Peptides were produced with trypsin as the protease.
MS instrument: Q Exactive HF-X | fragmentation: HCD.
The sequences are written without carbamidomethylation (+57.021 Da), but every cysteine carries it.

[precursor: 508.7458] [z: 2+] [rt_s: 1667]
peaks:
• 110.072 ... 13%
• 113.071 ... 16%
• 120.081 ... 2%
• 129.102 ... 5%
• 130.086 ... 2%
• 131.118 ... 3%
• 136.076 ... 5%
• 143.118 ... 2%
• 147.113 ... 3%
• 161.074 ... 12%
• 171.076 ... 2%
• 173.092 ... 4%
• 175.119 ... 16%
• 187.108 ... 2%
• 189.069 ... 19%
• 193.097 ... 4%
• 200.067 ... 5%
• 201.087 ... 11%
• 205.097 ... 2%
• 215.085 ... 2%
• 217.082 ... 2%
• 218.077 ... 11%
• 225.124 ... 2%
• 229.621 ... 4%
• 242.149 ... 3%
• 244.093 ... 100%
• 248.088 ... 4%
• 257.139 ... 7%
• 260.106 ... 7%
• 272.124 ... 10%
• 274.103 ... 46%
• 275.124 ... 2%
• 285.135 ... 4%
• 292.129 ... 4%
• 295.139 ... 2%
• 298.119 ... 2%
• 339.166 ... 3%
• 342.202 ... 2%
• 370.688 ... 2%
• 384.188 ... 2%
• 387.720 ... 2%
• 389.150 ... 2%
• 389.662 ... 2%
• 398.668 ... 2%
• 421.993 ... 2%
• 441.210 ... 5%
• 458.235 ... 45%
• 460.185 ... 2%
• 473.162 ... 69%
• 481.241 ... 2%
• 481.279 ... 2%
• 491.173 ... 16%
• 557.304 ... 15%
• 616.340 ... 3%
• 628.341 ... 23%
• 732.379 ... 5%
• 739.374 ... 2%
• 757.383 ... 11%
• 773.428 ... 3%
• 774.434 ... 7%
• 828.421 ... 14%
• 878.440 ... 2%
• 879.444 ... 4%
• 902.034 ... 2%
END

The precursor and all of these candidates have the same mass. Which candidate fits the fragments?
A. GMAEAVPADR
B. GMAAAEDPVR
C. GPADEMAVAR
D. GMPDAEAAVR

Choice A (GMAEAVPADR). Matched b and y ions stand at 10 for A, 5 for B, 1 for C and 4 for D.

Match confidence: 0.99
Peak identities: 161.074 a2 | 175.119 y1 | 189.069 b2 | 260.106 b3 | 272.124 internal AEA | 389.150 b4 | 441.210 y4-17 | 458.235 y4 | 460.185 b5 | 557.304 y5 | 628.341 y6 | 739.374 y7-18 | 757.383 y7 | 828.421 y8